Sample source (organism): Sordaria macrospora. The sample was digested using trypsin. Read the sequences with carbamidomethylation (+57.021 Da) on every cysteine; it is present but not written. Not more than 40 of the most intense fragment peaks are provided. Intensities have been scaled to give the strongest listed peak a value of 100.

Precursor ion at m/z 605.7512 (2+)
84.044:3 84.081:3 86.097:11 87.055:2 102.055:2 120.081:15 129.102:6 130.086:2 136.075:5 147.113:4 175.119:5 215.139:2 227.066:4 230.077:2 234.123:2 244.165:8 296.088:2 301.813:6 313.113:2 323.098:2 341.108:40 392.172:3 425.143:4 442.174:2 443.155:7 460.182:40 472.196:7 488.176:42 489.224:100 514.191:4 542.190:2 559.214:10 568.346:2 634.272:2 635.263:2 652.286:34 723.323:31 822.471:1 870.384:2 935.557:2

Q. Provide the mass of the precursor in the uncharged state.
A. Evaluating 2 × (m/z − 1.00728) gives 1209.488 Da.

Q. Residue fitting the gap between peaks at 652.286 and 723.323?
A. Peak-to-peak difference 71.037; matches alanine (A), residue mass 71.037.

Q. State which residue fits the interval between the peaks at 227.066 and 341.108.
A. The gap amounts to 114.042; the matching residue is asparagine (N) at residue mass 114.043.

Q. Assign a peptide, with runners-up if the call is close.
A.
1. (-17.03)-QDNFAYPGCR | firm, 99%

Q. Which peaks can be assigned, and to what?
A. 84.044 (a1+) | 87.055 (imm N) | 120.081 (imm F) | 136.075 (imm Y) | 175.119 (y1+) | 227.066 (b2+) | 230.077 (internal DN) | 313.113 (a3+) | 323.098 (b3-H2O+) | 341.108 (b3+) | 392.172 (y3+) | 460.182 (a4+) | 472.196 (y4-NH3+) | 488.176 (b4+) | 489.224 (y4+) | 542.190 (b5-NH3+) | 559.214 (b5+) | 635.263 (y5-NH3+) | 652.286 (y5+) | 723.323 (y6+) | 870.384 (y7+)

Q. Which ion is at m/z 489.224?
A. m/z 489.224 is identified as y4+, representing the last 4 residues (PGCR), charge 1+.

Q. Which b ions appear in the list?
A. b2, b3, b4 and b5.